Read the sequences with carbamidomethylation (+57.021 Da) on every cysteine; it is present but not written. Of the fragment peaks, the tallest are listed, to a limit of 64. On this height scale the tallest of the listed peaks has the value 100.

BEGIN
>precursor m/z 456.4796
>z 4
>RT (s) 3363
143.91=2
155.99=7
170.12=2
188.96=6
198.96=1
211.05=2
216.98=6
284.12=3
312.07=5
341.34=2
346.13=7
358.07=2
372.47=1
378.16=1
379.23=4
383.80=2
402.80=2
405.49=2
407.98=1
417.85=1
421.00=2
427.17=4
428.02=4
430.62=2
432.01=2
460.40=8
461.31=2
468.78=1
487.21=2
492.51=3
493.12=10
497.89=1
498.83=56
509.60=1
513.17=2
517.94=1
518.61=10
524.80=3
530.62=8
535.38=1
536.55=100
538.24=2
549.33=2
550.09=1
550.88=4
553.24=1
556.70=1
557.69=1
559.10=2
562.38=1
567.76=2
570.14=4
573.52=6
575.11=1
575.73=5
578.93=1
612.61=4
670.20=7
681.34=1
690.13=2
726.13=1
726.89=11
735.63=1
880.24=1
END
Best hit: DTIDTKNPEKYFSKH (high, 99%)
Modified residues: none
Precursor error: -0.2 ppm
Cleavages seen: 6 of 14
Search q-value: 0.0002
Organism: Schizosaccharomyces pombe
Precursor neutral mass: 1821.889 Da
Order taken from the database: D1-T2, I3-D4, T5-N7, P8-F12
Marked peaks: 155.99 (y1) | 188.96 (a2) | 216.98 (b2) | 284.12 (y2) | 312.07 (b3-18) | 427.17 (b4-18) | 460.40 (y11^3) | 498.83 (y12^3 or b9-18^2) | 518.61 (y8^2) | 530.62 (y13-18^3 or y13-17^3) | 536.55 (y13^3) | 726.89 (b12^2)

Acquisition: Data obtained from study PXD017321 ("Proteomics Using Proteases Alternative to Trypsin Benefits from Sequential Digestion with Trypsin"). Taxon: Schizosaccharomyces pombe OY26. Sample conditions: strain: oy26; material: whole cell lysate; extract: in-gel digest with AspN. The peptides result from digestion with Asp-N. Mass spectrometer LTQ Orbitrap Elite, fragmentation CID. Fragments were measured at unit resolution, so match them within 0.5 m/z.